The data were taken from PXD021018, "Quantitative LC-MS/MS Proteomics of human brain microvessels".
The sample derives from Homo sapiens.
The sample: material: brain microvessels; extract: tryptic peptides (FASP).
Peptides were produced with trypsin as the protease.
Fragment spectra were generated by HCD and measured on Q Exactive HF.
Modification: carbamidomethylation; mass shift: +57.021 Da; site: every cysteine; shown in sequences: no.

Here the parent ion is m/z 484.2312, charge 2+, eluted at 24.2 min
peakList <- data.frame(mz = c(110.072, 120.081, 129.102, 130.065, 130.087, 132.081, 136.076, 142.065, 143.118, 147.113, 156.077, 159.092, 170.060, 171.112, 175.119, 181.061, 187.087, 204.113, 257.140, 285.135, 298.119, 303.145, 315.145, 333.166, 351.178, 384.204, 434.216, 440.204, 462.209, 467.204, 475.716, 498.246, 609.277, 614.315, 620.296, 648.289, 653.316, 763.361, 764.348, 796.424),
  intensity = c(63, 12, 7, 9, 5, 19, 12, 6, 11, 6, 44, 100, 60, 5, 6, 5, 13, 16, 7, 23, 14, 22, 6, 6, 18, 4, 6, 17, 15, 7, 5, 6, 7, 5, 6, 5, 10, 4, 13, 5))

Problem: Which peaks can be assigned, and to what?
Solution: 156.077 (y1 +H), 303.145 (y2 +F), 440.204 (y3 +H), 653.316 (y5 +NV), 315.145 (b2 +WQ), 285.135 (y2-H2O), 764.348 (y6-NH3), 298.119 (b2-NH3), 648.289 (b5-NH3), 475.716 (prec-NH3²⁺), 351.178 (int(NVH)), 384.204 (int(VHF)), 498.246 (int(NVHF)), 110.072 (imm. H), 120.081 (imm. F), 159.092 (imm. W)

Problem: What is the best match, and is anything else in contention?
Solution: WQNVHFH 98%